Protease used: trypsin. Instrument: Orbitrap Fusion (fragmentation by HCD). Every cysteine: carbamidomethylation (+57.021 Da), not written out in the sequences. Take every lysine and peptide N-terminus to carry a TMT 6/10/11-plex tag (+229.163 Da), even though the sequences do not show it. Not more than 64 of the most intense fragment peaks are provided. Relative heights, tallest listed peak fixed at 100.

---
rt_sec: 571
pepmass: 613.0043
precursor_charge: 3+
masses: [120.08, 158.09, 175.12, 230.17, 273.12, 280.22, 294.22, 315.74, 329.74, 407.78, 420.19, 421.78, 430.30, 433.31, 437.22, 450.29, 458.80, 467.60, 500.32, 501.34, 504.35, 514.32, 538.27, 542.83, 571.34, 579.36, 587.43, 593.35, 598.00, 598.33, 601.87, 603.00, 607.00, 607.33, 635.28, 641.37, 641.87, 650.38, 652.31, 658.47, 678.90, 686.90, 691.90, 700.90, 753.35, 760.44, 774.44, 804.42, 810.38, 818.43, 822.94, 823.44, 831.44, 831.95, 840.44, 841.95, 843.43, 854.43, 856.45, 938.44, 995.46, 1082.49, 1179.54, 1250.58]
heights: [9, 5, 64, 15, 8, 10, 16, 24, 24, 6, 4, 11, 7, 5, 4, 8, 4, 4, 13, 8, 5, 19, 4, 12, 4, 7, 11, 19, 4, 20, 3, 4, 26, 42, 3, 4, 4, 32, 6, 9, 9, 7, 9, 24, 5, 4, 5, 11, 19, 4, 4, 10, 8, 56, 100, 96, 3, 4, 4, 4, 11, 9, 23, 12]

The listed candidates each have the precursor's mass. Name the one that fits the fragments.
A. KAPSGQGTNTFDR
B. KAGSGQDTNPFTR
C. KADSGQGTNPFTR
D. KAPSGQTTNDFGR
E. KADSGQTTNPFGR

KAPSGQGTNTFDR, candidate A. Totals of matched b and y ions: 24 for A, 8 for B, 8 for C, 15 for D and 8 for E.

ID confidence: firm
Interpreted peaks:
120.08: imm F
158.09: y1-17
175.12: y1
230.17: cleaved tag
273.12: y2-17
294.22: b1^2+
329.74: b2^2+
420.19: y3-17
421.78: b4^2+
437.22: y3
450.29: b5^2+
514.32: b6^2+
538.27: y4
542.83: b7^2+
587.43: b1
593.35: b8^2+
607.00: precursor-18^3+
607.33: precursor-17^3+
635.28: y5-17
641.37: b9-18^2+
641.87: b9-17^2+
650.38: b9^2+
652.31: y5
658.47: b2
691.90: b10-18^2+
700.90: b10^2+
753.35: y6
774.44: b11^2+
810.38: y7
822.94: b12-18^2+
823.44: b12-17^2+
831.95: b12^2+
938.44: y8
995.46: y9
1082.49: y10
1179.54: y11
1250.58: y12